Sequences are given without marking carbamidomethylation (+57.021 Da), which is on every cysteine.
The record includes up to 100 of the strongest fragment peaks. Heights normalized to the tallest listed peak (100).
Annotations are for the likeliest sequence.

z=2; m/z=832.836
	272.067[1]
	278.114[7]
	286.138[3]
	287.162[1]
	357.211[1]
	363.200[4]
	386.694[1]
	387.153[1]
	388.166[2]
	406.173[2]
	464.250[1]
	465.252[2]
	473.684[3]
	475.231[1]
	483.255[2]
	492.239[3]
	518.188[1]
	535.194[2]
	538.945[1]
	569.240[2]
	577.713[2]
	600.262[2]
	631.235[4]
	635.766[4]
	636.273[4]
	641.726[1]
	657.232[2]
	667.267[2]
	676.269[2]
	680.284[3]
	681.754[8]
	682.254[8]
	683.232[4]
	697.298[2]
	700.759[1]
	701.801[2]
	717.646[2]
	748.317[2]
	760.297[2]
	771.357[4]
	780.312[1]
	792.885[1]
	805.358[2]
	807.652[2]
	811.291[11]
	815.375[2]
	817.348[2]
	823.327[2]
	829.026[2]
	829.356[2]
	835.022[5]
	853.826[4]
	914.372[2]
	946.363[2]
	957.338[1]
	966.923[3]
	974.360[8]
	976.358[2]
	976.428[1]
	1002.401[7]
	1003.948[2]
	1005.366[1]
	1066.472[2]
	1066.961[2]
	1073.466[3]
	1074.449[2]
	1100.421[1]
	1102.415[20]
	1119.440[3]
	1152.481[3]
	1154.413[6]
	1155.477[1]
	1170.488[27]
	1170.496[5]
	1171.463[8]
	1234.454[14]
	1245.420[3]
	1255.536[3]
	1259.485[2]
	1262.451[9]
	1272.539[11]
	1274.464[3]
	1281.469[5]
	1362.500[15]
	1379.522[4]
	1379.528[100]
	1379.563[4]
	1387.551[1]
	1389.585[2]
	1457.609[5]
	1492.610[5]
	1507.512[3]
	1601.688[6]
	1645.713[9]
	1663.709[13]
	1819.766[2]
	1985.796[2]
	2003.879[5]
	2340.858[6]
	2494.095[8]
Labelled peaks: y11 = 1379.528, y11-NH3 = 1362.500, y11-NH3^2 13C = 682.254, y11-NH3^2 = 681.754, y2 = 278.114, y8 = 1154.413, y12 = 1492.610, y5-NH3 = 680.284, b3 = 286.138, y4 = 569.240, y5 = 697.298, y3 = 406.173, y8^2 = 577.713, y3-H2O = 388.166, b11 = 1259.485, b12 = 1387.551
Assignment: DGIPGACCHQYQCV (prob. 0.99)
Chemical formula: C67H101N21O23S3
Calculated mass: 1663.6541 Da
Share of listed intensity explained: 34%
Bond coverage: 7 of 13
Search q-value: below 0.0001
Measured neutral mass: 1663.657 Da

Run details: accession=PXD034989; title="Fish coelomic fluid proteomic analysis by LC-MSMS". Digestion of the proteins employed trypsin. Instrument = timsTOF Pro.